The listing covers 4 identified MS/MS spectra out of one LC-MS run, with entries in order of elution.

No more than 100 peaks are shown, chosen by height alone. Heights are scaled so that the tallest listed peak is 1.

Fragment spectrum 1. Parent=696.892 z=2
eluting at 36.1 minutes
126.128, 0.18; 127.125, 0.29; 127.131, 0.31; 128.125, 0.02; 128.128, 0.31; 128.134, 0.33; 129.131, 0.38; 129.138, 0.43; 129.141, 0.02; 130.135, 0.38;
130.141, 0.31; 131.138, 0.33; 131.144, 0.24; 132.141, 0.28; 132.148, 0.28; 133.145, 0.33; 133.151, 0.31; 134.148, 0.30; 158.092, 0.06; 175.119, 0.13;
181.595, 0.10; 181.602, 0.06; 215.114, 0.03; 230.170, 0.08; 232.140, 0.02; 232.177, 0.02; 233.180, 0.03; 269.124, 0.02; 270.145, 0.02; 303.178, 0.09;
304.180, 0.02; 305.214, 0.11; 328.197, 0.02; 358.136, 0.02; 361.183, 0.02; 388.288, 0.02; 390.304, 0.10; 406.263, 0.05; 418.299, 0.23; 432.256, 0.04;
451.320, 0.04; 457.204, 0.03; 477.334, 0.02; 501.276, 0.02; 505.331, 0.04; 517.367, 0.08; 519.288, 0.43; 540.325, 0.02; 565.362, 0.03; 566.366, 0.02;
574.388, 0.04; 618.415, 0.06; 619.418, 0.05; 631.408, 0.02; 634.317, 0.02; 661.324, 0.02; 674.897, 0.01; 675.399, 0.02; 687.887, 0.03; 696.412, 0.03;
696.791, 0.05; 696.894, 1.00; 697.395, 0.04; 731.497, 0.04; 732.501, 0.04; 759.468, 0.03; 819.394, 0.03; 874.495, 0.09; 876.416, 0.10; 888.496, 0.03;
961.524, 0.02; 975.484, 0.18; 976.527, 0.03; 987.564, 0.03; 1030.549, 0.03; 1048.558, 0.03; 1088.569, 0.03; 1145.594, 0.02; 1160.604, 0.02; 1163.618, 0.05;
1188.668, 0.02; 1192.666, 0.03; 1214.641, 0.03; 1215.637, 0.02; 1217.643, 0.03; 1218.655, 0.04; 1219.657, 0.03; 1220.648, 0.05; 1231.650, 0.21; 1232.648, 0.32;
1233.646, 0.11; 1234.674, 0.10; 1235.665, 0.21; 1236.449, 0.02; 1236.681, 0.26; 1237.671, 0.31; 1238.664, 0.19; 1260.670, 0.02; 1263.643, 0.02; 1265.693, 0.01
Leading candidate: (tmtpro)-IVGGQDSSLGR
Probability: 0.99
Annotation:
126.128	reporter
127.125	reporter
127.131	reporter
128.125	reporter
128.128	reporter
128.134	reporter
129.131	reporter
129.138	reporter
129.141	reporter
130.135	reporter
130.141	reporter
131.138	reporter
131.144	reporter
132.141	reporter
132.148	reporter
133.145	reporter
133.151	reporter
134.148	reporter
158.092	y1-NH3
175.119	y1
215.114	y2-NH3
232.140	y2
305.214	tag ion
328.197	y3-NH3
358.136	internal-GGQD
390.304	a1
418.299	b1
432.256	y4
501.276	y5-H2O
517.367	b2
519.288	y5
574.388	b3
631.408	b4
634.317	y6
687.887	precursor-H2O^2
696.894	precursor^2
697.395	precursor^2 13C
759.468	b5
819.394	y8
874.495	b6
876.416	y9
961.524	b7
975.484	y10
1030.549	b8-H2O
1048.558	b8
1218.655	b10
1219.657	b10 13C
1220.648	b10 13C2

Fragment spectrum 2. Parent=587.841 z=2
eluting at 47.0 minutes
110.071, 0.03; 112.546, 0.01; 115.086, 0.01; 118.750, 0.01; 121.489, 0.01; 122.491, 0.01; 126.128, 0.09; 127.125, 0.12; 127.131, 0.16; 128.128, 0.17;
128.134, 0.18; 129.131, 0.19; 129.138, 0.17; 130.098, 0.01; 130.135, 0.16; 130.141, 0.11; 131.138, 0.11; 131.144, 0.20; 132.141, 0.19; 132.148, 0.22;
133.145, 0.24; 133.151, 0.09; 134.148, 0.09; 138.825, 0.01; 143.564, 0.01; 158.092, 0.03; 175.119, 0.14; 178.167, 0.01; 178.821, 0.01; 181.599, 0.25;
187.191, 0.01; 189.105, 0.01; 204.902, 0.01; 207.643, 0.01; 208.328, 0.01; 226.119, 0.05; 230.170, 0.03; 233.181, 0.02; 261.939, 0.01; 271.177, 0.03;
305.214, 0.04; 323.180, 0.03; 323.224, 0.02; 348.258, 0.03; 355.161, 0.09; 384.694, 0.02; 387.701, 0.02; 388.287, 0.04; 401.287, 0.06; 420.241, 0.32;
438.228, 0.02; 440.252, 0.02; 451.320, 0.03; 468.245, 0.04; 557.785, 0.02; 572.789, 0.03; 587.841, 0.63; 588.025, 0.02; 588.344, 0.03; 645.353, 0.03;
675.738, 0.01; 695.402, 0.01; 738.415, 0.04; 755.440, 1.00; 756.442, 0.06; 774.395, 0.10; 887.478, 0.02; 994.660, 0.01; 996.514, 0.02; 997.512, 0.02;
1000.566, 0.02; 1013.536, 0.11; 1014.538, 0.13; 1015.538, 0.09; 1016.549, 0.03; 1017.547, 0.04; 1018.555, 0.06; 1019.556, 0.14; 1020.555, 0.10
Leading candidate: (tmtpro)-DPQEILR
Probability: 0.95
Annotation:
126.128	reporter
127.125	reporter
127.131	reporter
128.128	reporter
128.134	reporter
129.131	reporter
129.138	reporter
130.135	reporter
130.141	reporter
131.138	reporter
131.144	reporter
132.141	reporter
132.148	reporter
133.145	reporter
133.151	reporter
134.148	reporter
158.092	y1-NH3
175.119	y1
226.119	internal-PQ
271.177	y2-NH3
305.214	tag ion
355.161	internal-PQE
401.287	y3
420.241	b1
468.245	internal-PQEI
587.841	precursor^2
588.344	precursor^2 13C
645.353	b3
738.415	y6-NH3
755.440	y6
756.442	y6 13C
774.395	b4
887.478	b5
1000.566	b6

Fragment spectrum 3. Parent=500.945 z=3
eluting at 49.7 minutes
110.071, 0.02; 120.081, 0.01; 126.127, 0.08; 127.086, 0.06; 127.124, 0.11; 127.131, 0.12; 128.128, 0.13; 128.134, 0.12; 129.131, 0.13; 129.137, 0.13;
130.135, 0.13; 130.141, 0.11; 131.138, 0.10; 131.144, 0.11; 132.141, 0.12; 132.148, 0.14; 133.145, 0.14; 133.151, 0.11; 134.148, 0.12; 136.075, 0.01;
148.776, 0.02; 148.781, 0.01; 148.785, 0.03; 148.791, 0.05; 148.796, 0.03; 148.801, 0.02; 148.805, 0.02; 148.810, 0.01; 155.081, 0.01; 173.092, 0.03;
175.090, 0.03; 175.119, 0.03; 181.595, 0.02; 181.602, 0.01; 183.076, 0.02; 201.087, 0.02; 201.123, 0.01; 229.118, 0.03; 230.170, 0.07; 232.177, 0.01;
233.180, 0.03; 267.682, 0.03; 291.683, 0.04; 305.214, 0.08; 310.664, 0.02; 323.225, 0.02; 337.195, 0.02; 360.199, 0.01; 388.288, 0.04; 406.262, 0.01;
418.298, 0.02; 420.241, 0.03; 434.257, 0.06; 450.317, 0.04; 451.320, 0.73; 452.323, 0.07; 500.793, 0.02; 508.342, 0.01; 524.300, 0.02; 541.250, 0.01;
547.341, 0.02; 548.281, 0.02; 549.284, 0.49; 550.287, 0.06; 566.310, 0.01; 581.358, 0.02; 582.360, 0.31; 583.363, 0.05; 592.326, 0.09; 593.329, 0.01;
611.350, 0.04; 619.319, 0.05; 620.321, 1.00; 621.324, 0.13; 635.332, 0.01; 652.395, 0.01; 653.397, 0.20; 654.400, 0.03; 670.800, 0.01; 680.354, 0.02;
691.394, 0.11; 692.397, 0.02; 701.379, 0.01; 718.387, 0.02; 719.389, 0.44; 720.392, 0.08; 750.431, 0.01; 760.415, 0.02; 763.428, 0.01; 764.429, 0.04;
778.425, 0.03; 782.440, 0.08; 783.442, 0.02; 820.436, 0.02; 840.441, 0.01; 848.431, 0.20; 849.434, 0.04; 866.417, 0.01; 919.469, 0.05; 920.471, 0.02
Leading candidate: (tmtpro)-EDAVEAMK(tmtpro)
Probability: 0.99
Annotation:
126.127	reporter
127.124	reporter
127.131	reporter
128.128	reporter
128.134	reporter
129.131	reporter
129.137	reporter
130.135	reporter
130.141	reporter
131.138	reporter
131.144	reporter
132.141	reporter
132.148	reporter
133.145	reporter
133.151	reporter
134.148	reporter
173.092	internal-EA-CO
183.076	internal-EA-H2O
201.087	internal-EA
201.123	internal-VE-CO
229.118	internal-VE
291.683	y2^2
305.214	tag ion
406.262	a1
434.257	b1
451.320	y1
452.323	y1 13C
549.284	b2
550.287	b2 13C
582.360	y2
583.363	y2 13C
592.326	a3
593.329	a3 13C
620.321	b3
621.324	b3 13C
653.397	y3
654.400	y3 13C
691.394	a4
692.397	a4 13C
701.379	b4-H2O
719.389	b4
720.392	b4 13C
764.429	y4-H2O
782.440	y4
783.442	y4 13C
820.436	a5
848.431	b5
849.434	b5 13C
919.469	b6
920.471	b6 13C

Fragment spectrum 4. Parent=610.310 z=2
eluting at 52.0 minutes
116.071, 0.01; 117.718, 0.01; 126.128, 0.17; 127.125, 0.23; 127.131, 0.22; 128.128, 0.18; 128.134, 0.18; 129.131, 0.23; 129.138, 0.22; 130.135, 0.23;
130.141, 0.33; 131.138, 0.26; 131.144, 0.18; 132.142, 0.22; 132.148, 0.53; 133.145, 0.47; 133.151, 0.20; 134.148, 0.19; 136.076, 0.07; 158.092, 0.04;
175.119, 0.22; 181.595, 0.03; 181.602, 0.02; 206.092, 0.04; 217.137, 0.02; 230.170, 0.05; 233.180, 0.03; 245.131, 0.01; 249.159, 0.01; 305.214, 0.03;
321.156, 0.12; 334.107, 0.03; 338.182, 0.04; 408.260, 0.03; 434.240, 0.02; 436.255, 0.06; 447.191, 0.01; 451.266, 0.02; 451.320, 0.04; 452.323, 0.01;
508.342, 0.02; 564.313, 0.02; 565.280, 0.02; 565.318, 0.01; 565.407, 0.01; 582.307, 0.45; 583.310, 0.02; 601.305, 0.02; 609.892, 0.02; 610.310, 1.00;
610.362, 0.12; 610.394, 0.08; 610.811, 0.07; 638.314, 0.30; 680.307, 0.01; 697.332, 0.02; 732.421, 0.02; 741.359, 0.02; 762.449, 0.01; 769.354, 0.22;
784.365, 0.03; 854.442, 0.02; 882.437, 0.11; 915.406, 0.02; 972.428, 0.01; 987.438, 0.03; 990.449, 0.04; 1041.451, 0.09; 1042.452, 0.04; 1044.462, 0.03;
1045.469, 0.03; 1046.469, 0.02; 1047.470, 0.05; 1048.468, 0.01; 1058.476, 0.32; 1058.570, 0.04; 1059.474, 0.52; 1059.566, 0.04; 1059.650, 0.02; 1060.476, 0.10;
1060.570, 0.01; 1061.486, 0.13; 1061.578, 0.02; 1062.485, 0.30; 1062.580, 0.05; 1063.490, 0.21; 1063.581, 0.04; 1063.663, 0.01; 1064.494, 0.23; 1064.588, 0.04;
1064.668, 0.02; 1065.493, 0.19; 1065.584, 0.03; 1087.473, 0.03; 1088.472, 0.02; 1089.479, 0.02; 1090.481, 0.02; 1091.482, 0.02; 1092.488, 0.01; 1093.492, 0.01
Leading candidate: (tmtpro)-MSDMIYR
Probability: 0.99
Annotation:
126.128	reporter
127.125	reporter
127.131	reporter
128.128	reporter
128.134	reporter
129.131	reporter
129.138	reporter
130.135	reporter
130.141	reporter
131.138	reporter
131.144	reporter
132.142	reporter
132.148	reporter
133.145	reporter
133.151	reporter
134.148	reporter
136.076	Imm-Y
158.092	y1-NH3
175.119	y1
305.214	tag ion
321.156	y2-NH3
334.107	internal-SDM
338.182	y2
408.260	a1
434.240	y3-NH3
436.255	b1
447.191	internal-SDMI
451.266	y3
565.280	y4-NH3
582.307	y4
583.310	y4 13C
601.305	precursor-H2O^2
610.310	precursor^2
610.811	precursor^2 13C
638.314	b3
680.307	y5-NH3
697.332	y5
741.359	a4
769.354	b4
784.365	y6
854.442	a5
882.437	b5

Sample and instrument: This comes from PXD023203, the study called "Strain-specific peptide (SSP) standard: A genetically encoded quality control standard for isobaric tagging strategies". Sample source (organism): Mus musculus. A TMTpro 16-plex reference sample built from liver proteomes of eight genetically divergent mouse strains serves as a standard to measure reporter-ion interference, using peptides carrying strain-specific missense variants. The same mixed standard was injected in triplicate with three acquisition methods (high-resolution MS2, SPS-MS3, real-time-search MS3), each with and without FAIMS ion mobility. Recorded for this sample: material: liver; mixed channels: liver from 8 mouse strains (129S1/SvImJ, A/J, C57BL/6J, CAST/EiJ, NOD/ShiLtJ, NZO/HlLtJ, PWK/PhJ, WSB/EiJ). The protease used was trypsin. Acquired on Orbitrap Eclipse with HCD.